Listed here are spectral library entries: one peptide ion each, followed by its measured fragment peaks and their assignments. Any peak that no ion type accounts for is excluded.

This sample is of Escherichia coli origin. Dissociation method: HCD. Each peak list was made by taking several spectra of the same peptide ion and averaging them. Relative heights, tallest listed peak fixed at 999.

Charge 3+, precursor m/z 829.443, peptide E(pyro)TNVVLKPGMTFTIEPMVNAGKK
186.124 95 int GK
187.145 93 int TI-28
215.139 173 int TI
226.156 241 int KP
243.135 139 int IE
327.131 256 b3
398.205 437 a4
422.740 188 y8^2+
426.199 565 b4
478.256 105 y9-18^2+
517.312 109 y5
525.268 395 b5
638.354 135 b6
747.419 93 y7
844.473 999 y8
860.944 110 y16^2+
955.507 137 y9-18
973.516 318 y9
1086.598 170 y10
1187.649 122 y11
1382.716 147 b13-18
ID confidence: confident

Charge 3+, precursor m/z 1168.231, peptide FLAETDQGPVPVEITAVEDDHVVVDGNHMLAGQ
261.160 752 b2
326.171 439 int PVE
332.197 408 b3
439.256 227 int PVEI
461.241 218 b4
677.317 181 b6
805.369 147 b7
827.381 402 y8
942.411 215 y9
1041.487 247 y10
1140.546 285 y11
1223.096 999 y23^2+
1321.157 287 y25^2+
1349.667 350 y26^2+
1376.680 166 y13
1405.182 169 y27-17^2+
1491.704 150 y14
1735.773 262 y16
1834.844 165 y17
2006.928 193 y19
ID confidence: confident

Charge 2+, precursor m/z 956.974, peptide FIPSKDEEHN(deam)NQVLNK
120.081 858 F immonium
129.102 929 y1-18
130.086 119 y1-17
147.113 399 y1
157.097 164 int PS-28
185.092 141 int PS
216.134 203 int SK
233.165 999 a2
243.109 144 int NQ
244.129 254 y2-17
261.156 661 b2
313.187 253 int PSK
374.240 423 y3
428.214 179 int PSKD
473.308 115 y4
557.251 135 int PSKDE
686.302 180 int PSKDEE
715.409 296 y6
826.895 192 b14^2+
830.442 154 y7
831.431 146 y7 M+1
1340.613 115 y11
1341.615 124 y11 M+1
1652.824 203 b14
ID confidence: fairly confident

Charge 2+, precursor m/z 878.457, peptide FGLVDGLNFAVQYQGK
120.081 388 F immonium
136.076 999 Y immonium
147.113 213 y1
205.099 274 b2
270.181 241 int GLV
318.182 428 b3
495.259 207 y4
623.315 308 y5
793.421 224 y7
1054.532 277 y9
1339.677 302 y12
ID confidence: confident